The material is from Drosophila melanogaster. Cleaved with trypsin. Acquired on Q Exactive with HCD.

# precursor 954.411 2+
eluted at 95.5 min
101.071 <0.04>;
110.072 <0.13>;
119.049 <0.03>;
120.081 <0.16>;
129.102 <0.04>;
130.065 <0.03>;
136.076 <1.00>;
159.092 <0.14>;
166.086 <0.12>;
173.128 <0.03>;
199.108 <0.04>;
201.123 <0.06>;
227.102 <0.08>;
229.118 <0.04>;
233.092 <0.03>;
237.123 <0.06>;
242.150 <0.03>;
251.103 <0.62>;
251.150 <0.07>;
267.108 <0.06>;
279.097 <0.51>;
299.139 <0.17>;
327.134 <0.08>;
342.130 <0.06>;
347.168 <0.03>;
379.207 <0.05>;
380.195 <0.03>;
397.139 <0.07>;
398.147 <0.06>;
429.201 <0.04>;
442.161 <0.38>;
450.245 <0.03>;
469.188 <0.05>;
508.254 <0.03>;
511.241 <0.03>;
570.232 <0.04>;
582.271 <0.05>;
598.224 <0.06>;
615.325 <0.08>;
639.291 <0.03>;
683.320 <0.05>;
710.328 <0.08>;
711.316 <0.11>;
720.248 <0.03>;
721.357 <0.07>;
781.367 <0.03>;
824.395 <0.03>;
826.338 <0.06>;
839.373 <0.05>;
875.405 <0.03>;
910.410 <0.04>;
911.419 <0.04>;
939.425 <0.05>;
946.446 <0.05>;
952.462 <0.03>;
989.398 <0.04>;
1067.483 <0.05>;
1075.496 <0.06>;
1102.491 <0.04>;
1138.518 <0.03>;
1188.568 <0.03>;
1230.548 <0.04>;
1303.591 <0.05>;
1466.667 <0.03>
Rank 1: DYYYDIEAMEHLQAF
Conf.: high
Modified residues: none; Theoretical neutral mass: 1906.8084 Da; Cleavages seen: 10 of 14; Source protein: Putative RNA-binding protein Alsin2 (Alsin2, Q9VVI1); Position in protein: 84-98; Species: Drosophila melanogaster; Neutral mass: 1906.807 Da; Cleavage: one end was not made by the enzyme
Fragment annotation:
| m/z | ion |
|---|---|
| 101.071 | imm Q |
| 110.072 | imm H |
| 120.081 | imm F |
| 136.076 | imm Y |
| 166.086 | y1 |
| 201.123 | int DI-CO |
| 229.118 | int DI |
| 237.123 | y2 |
| 242.150 | int LQ |
| 251.103 | a2 |
| 251.150 | int HL |
| 267.108 | int EH |
| 279.097 | b2 |
| 299.139 | int YY-CO |
| 327.134 | int YY |
| 379.207 | int HLQ |
| 380.195 | int EHL |
| 398.147 | int MEH |
| 429.201 | y7-H2O²⁺ |
| 442.161 | b3 |
| 450.245 | int HLQA |
| 469.188 | int AMEH |
| 508.254 | int EHLQ |
| 615.325 | y5 |
| 720.248 | b5 |
| 875.405 | y7 |
| 946.446 | y8 |
| 1075.496 | y9 |
| 1188.568 | y10 |
| 1303.591 | y11 |
| 1466.667 | y12 |